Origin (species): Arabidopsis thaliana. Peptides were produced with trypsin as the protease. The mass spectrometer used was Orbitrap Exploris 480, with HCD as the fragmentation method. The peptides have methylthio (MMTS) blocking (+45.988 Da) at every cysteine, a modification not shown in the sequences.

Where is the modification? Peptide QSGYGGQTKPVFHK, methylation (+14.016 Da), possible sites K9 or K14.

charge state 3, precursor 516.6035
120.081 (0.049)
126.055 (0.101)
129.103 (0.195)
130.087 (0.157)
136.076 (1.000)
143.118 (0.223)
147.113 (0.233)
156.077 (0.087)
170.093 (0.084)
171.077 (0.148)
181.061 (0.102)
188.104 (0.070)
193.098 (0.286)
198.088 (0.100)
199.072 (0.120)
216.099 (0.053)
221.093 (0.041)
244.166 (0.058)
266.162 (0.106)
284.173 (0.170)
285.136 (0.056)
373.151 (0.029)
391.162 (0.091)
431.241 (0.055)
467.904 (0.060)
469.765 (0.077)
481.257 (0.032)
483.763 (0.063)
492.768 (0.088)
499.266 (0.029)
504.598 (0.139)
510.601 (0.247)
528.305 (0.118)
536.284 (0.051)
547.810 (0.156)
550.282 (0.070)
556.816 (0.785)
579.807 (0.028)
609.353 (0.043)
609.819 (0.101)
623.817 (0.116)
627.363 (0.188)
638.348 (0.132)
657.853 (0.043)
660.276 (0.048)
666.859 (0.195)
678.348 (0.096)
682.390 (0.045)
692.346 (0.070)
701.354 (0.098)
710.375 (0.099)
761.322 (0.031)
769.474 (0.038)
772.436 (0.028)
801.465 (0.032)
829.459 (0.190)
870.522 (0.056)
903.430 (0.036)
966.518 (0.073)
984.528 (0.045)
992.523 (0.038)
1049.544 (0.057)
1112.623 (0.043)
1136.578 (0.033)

The site is K9, and the peptide is written QSGYGGQTK[Methyl]PVFHK. The modification must be on K9, not on K14, to fit y1 at 147.113, y2 at 284.173 and y5 at 627.363.

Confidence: strong, 90%
Peak identities:
Imm-F	120.081
y1-H2O	129.103
y1-NH3	130.087
Imm-Y	136.076
y1	147.113
a2	188.104
int. GY-CO	193.098
b2-H2O	198.088
b2-NH3	199.072
b2	216.099
int. GY	221.093
int. TK[Methyl]	244.166
y2-H2O	266.162
y2	284.173
int. FH	285.136
y3	431.241
int. PVFH	481.257
precursor-H2O+++	510.601
y9++	528.305
y10-H2O++	547.810
b11-H2O++	550.282
y10++	556.816
b12-H2O++	623.817
y5	627.363
y11++	638.348
y12-H2O++	657.853
b7-H2O	660.276
y12++	666.859
b13-H2O++	692.346
b13++	701.354
y13++	710.375
b8-H2O	761.322
y6	769.474
y7	870.522
b9-H2O	903.430
y10	1112.623